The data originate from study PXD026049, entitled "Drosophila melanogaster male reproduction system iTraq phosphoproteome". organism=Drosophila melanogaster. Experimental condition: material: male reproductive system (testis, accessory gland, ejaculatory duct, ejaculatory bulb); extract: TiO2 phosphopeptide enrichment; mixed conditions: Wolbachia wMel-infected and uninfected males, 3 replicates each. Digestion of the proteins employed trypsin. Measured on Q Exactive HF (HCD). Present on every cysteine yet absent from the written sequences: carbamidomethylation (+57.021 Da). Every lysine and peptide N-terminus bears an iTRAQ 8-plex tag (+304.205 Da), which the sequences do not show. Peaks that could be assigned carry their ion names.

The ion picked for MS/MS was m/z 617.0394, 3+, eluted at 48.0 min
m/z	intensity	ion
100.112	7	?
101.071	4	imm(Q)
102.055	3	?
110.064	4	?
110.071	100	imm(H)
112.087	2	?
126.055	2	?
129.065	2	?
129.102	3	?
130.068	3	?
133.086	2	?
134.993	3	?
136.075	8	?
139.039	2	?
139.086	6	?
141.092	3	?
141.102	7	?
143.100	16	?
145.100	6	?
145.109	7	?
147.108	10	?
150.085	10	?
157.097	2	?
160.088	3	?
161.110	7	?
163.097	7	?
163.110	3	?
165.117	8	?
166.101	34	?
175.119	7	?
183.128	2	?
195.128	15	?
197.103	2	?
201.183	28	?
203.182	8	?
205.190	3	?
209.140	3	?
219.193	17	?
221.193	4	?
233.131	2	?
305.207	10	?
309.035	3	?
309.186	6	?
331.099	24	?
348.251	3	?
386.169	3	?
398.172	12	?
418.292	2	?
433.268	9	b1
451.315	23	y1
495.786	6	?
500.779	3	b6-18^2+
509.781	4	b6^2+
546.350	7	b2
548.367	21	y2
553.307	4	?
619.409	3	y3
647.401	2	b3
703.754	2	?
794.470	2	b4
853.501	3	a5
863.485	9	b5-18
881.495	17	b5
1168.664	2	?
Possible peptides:
- QITFSHVLAPK (0.99)
Elemental formula: C72[13C]14H141N21[15N]2O21
Mass error: -6.4 ppm
Matched intensity: 38%
Organism: Drosophila melanogaster
Observed mass: 1848.096 Da
Stretches of unproven order: V7-L8